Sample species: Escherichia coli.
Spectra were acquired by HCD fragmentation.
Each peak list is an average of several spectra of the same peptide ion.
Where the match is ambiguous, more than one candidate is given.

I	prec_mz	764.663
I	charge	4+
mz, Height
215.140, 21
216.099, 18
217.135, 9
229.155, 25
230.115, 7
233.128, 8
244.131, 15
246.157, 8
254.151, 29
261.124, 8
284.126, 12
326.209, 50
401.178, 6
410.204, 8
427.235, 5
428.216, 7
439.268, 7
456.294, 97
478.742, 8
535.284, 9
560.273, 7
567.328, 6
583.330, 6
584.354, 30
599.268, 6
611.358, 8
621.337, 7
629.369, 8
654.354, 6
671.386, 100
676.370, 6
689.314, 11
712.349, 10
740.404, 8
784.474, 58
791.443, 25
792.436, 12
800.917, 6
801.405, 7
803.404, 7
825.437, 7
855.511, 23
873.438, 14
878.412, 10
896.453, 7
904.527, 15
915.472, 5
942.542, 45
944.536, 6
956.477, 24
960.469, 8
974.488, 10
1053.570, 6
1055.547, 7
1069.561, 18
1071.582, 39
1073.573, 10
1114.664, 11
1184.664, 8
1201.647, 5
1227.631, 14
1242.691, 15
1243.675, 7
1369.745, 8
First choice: ASLPFISDELATLISQQGLESALSQPLAR
Reliability: confident, 99%
Elemental formula: C135H223N35O45 | Calculated monoisotopic mass: 3054.6237 Da | Intensity explained: 61%
Matched peaks: 246.16: y2, 456.29: y4, 584.35: y5, 671.39: y6, 784.47: y7, 855.51: y8, 942.54: y9, 1071.58: y10, 1184.66: y11, 1369.75: y13, 629.37: b6, 960.47: b9, 1073.57: b10, 439.27: y4-NH3, 567.33: y5-NH3, 654.35: y6-NH3, 1053.57: y10-H2O, 676.37: y13-H2O^2, 740.40: y14-H2O^2, 254.15: b3-H2O, 611.36: b6-H2O, 1055.55: b10-H2O, 1227.63: b12-H2O, 215.14: int. TL, 216.10: int. SQ, 401.18: int. SQQG, 427.24: int. QQGL, 428.22: int. QGLE, 560.27: int. PFISD, 689.31: int. PFISDE